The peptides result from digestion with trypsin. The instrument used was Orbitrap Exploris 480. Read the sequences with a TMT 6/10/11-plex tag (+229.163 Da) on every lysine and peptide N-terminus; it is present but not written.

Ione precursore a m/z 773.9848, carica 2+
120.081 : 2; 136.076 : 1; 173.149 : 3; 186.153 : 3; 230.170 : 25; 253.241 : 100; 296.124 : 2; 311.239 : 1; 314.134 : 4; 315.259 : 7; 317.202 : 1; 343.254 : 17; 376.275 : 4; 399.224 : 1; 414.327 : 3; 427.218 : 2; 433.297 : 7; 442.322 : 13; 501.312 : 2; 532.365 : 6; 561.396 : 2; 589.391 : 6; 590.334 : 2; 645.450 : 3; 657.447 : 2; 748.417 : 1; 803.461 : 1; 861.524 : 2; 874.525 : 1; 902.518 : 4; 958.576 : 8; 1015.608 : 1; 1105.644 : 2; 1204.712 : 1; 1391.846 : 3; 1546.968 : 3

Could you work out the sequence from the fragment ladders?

The precursor's neutral mass is 1545.955 Da, given m/z 773.9848 and charge 2+.

Start at 19.018 (water plus a proton) and follow the y series from the C-terminus:
y1 376.275: +357.257 = K(+229.16)
y2 433.297: +57.022 = G
y3 532.365: +99.068 = V
y4 645.450: +113.085 = L/I
y6 861.524: +216.074 = a gap that may be C + L/I, or D + T, or E + S (this step gives no order)
y7 958.576: +97.052 = P
y8 1105.644: +147.068 = F
y9 1204.712: +99.068 = V
Difference between MH+ and the last y ion: 342.25 = L/I with the terminal +229.16

Starting from a proton (1.007), the b series reads from the N-terminus:
b1 343.254: +342.247 = L/I with the terminal +229.16
b2 442.322: +99.068 = V
b3 589.391: +147.069 = F
b 902.518: +313.127 = an unassigned stretch
b 1015.608: +113.090 = L/I
Last b ion to MH+ minus water: 513.34 = a gap that may be K(+229.16) + R (this step gives no order)

Combined: LVFP[216.074]LVGK. These steps give only the mass of each gap. Each L may be isoleucine.

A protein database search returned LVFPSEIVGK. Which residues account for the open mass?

216.074 Da is SE, whose residues add up to 216.075.
The peptide's calculated mass is 1545.954 Da.

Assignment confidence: 99%
Labelled peaks: immonium F (120.081) | cleaved tag (230.170) | int(PSE-H2O) (296.124) | int(PSE) (314.134) | a1 (315.259) | b1 (343.254) | y1 (376.275) | int(EIVG) (399.224) | a2 (414.327) | int(PSEI) (427.218) | y2 (433.297) | b2 (442.322) | y3 (532.365) | a3 (561.396) | b3 (589.391) | y4 (645.450) | y6 (861.524) | a6 (874.525) | b6 (902.518) | y7 (958.576) | b7 (1015.608) | y8 (1105.644) | y9 (1204.712) | precursor (1546.968)